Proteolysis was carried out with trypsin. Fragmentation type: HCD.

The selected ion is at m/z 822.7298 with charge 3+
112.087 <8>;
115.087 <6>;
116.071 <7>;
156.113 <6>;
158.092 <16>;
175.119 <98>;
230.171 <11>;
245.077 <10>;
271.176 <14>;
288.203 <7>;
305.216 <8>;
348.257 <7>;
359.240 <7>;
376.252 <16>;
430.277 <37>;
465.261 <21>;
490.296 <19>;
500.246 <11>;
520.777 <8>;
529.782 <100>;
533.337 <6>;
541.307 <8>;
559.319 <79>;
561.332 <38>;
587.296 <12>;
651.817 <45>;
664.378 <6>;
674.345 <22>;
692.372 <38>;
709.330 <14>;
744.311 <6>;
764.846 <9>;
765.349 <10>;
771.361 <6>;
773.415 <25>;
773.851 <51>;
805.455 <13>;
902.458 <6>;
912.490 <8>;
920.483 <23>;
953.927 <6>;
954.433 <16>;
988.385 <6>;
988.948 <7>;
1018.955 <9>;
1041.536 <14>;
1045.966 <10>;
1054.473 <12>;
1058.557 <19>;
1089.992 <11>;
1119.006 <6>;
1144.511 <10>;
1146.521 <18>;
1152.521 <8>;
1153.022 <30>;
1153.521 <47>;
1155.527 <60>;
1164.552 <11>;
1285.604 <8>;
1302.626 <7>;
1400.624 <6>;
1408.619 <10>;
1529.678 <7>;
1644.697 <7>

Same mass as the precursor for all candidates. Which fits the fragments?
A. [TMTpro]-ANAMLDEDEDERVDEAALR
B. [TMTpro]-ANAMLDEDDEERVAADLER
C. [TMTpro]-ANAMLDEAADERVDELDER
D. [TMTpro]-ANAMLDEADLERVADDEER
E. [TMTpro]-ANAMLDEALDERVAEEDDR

It is A, [TMTpro]-ANAMLDEDEDERVDEAALR.

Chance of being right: 99%
Peak annotations:
  112.087 immonium R-17
  158.092 y1-17
  175.119 y1
  245.077 int(DE)
  271.176 y2-17
  288.203 y2
  305.216 cleaved tag
  348.257 a1
  359.240 y3
  376.252 b1
  430.277 y4
  465.261 y8^2
  490.296 b2
  500.246 int(DERV)
  520.777 y9-18^2
  529.782 y9^2
  533.337 a3
  541.307 y5-18
  559.319 y5
  561.332 b3
  587.296 y10^2
  651.817 y11^2
  664.378 a4
  674.345 y6
  692.372 b4
  709.330 y12^2
  764.846 y13-18^2
  765.349 y13-18^2 isotope
  773.415 y7
  773.851 y13^2
  805.455 b5
  912.490 y8-17
  920.483 b6
  954.433 b14^2
  988.948 y17^2
  1018.955 b15^2
  1041.536 y9-17
  1045.966 y18^2
  1054.473 b16^2
  1058.557 y9
  1089.992 b17^2
  1164.552 b8
  1285.604 y11-17
  1302.626 y11
  1400.624 y12-17
  1408.619 b10
  1529.678 y13-17
  1644.697 y14-17